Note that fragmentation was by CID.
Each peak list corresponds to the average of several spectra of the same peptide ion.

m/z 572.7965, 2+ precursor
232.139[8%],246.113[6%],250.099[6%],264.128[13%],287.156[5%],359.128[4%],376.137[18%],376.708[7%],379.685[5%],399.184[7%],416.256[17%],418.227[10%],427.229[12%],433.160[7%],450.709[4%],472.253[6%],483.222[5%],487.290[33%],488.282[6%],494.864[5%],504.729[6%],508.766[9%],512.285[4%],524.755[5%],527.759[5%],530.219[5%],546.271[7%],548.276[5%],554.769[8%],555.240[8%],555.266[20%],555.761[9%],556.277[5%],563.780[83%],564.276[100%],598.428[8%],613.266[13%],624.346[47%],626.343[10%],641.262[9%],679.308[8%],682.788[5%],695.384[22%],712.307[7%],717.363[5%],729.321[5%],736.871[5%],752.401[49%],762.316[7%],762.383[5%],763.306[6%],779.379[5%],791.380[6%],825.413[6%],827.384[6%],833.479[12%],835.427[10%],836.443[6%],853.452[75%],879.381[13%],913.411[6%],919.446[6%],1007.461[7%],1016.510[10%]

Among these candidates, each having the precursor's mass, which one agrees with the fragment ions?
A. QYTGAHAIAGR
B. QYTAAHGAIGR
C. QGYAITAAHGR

It's A: QYTGAHAIAGR.

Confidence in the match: near certain, 99%
Annotation: p-NH3++ 564.276 | p-H2O++ 563.780 | y9 853.452 | y8 752.401 | y6 624.346 | y5 487.290 | y7 695.384 | y4 416.256 | a2 264.128 | y9++ 427.229 | y9-H2O 835.427 | y9-H2O++ 418.227 | y10 1016.510 | b6-NH3 641.262 | y10++ 508.766 | y2 232.139 | b7-NH3 712.307 | y8++ 376.708 | b4-NH3 433.160 | y9-H2O M+1 836.443 | b7 729.321